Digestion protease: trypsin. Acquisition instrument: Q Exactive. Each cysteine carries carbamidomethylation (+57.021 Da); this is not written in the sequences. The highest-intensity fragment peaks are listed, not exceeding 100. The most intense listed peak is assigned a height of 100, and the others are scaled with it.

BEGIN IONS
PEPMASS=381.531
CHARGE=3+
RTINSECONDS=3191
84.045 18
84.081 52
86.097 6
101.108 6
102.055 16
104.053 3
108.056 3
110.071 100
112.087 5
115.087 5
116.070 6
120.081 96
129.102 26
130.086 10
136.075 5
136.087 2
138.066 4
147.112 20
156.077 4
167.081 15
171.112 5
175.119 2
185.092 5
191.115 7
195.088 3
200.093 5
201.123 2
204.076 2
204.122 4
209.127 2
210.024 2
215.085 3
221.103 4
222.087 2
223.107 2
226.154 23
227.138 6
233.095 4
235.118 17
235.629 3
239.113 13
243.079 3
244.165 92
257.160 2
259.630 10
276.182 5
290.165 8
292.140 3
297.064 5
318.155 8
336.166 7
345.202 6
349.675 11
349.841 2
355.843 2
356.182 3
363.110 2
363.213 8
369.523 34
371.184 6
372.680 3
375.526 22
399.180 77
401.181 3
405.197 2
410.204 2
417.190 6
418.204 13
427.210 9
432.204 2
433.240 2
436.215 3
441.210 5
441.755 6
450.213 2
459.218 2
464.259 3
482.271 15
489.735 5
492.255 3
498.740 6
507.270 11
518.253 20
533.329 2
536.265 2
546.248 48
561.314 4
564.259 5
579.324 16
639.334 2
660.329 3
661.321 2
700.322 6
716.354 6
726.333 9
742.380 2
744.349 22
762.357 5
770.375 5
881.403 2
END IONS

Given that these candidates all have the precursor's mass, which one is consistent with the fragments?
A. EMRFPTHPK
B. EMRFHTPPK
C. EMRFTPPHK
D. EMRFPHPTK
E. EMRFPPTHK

Best fit: A
Matched ions (b and y): 13 for A, 11 for B, 10 for C, 10 for D and 10 for E.

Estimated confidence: 0.99
Matched peaks:
- 110.071: immonium H
- 120.081: immonium F
- 244.165: y2
- 399.180: b3-H2O
- 84.081: immonium K-NH3
- 546.248: b4-H2O
- 129.102: y1-H2O
- 226.154: y2-H2O
- 744.349: b6-H2O
- 375.526: precursor-H2O+++
- 147.112: y1
- 84.045: immonium E-H2O
- 235.118: internal-HP
- 579.324: y5
- 102.055: a1
- 482.271: y4
- 239.113: internal-TH
- 507.270: y8++
- 130.086: y1-NH3
- 290.165: y5++
- 363.213: y3-H2O
- 318.155: internal-PTH-H2O
- 336.166: internal-PTH
- 191.115: y3++
- 417.190: b3
- 101.108: immonium K
- 441.755: y7++
- 227.138: y2-NH3
- 498.740: b8++
- 564.259: b4
- 762.357: b6
- 112.087: immonium R-NH3
- 441.210: b7-H2O++
- 489.735: b8-H2O++
- 200.093: b3-H2O++
- 233.095: a2
- 561.314: y5-H2O
- 221.103: internal-TH-H2O
- 372.680: b6-H2O++
- 243.079: b2-H2O
- 464.259: y4-H2O
- 104.053: immonium M
- 450.213: b7++
- 536.265: a4
- 881.403: b7-H2O
- 433.240: y7-NH3++